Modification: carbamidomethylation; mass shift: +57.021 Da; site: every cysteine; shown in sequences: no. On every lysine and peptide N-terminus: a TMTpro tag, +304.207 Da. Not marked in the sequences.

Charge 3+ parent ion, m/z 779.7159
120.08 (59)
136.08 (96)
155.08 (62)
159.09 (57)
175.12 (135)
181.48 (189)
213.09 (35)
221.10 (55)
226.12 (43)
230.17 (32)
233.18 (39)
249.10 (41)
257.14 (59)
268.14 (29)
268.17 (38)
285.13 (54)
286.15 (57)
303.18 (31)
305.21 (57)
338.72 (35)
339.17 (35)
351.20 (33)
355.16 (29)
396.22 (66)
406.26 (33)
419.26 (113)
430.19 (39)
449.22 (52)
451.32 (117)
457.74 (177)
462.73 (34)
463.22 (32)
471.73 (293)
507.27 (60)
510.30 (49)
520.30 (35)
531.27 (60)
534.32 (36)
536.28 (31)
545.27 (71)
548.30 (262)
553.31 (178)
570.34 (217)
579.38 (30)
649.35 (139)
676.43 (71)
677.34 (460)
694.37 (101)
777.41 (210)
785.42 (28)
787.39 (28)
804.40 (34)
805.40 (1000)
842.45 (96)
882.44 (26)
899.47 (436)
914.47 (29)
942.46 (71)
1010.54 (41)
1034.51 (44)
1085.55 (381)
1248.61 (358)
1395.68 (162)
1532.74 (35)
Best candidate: NEEQHFYWGGSQPGIQR
Est. probability: 0.99
Error: -0.0 ppm
Explained intensity: 79%
Cleavages seen: 13 of 16
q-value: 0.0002
Neutral mass: 2336.126 Da
Residues whose order the peaks leave open: S11-Q12, P13-I15
Peak labels: 120.08 = immonium F, 136.08 = immonium Y, 155.08 = PG internal, 159.09 = immonium W, 175.12 = y1, 226.12 = QP internal, 257.14 = HF-CO internal, 268.17 = PGI internal, 285.13 = HF internal, 286.15 = y2-NH3, 303.18 = y2, 305.21 = tag ion, 396.22 = QPGI internal, 419.26 = b1, 462.73 = b5-H2O²⁺, 463.22 = b5-NH3²⁺, 471.73 = b5²⁺, 520.30 = a2, 531.27 = b2-NH3, 545.27 = b6²⁺, 548.30 = b2, 553.31 = y5-NH3, 570.34 = y5, 649.35 = a3, 677.34 = b3, 777.41 = a4, 785.42 = y7, 787.39 = b4-H2O, 805.40 = b4, 842.45 = y8, 882.44 = y9-NH3, 899.47 = y9, 914.47 = a5, 942.46 = b5, 1085.55 = y10, 1248.61 = y11, 1395.68 = y12, 1532.74 = y13

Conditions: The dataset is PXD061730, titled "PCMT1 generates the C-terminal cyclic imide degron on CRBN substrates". Species listed for the study: Homo sapiens and Mus musculus. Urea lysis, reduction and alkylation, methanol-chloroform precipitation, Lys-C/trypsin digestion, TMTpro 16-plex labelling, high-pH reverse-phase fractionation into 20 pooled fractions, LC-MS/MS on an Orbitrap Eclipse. Experimental condition: run type: fraction series; material: hippocampus; tmt channels: wild type and Crbn knockout mice (4 each); fraction: 4. Digestion enzyme: trypsin. Mass spectrometer: Orbitrap Eclipse. Fragmentation method: HCD.